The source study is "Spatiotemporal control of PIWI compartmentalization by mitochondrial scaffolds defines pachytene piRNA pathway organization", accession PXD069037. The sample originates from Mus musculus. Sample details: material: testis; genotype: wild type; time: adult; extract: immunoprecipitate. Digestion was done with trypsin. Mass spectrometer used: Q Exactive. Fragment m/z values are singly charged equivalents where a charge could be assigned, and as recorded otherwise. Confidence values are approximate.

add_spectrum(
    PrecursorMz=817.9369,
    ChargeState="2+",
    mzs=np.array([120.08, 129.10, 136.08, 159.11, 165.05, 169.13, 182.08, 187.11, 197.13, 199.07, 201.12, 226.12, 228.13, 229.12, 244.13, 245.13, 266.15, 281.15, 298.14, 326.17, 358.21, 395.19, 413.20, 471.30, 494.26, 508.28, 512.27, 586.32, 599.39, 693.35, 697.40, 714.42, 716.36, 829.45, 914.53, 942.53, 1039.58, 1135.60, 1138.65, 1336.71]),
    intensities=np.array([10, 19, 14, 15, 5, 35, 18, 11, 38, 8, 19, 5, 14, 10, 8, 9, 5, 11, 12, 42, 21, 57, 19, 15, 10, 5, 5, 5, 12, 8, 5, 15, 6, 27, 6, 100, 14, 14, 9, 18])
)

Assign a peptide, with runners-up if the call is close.
1) DLDKPFLLPVESVY	0.99

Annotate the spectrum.
182.08 [y_1+], 281.15 [y_2+], 693.35 [y_6+], 229.12 [b_2+], 716.36 [b_6+], 829.45 [b_7+], 942.53 [b_8+], 1039.58 [b_9+], 1138.65 [b_10+], 1336.71 [b_12-H2O+], 201.12 [a_2+], 914.53 [a_8+], 326.17 [int. PVE], 358.21 [int. PFL], 413.20 [int. PVES], 471.30 [int. PFLL], 512.27 [int. PVESV], 120.08 [imm(F)], 136.08 [imm(Y)]

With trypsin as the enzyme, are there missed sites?
None.

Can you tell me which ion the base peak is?
Peak at m/z 942.53, assigned b_8+: the first 8 residues (DLDKPFLL), charge 1+.

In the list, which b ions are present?
b2, b6, b7, b8, b9 and b10.